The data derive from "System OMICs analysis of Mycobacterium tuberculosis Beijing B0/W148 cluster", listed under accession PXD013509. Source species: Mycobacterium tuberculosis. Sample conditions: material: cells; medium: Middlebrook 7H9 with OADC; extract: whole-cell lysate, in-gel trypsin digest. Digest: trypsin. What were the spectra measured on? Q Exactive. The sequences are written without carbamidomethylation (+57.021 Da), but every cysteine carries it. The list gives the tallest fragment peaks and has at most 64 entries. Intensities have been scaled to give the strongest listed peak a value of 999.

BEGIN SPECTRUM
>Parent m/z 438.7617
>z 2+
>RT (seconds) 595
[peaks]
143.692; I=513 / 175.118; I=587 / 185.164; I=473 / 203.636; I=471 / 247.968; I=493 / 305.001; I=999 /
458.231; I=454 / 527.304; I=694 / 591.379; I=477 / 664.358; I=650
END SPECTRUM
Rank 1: IVHSHKR
Est. probability: 0.98
Modified residues: none | Matched intensity: 41% | Bond coverage: 3 of 6
Ion assignments: 175.118 [y1], 185.164 [a2], 527.304 [y4], 664.358 [y5]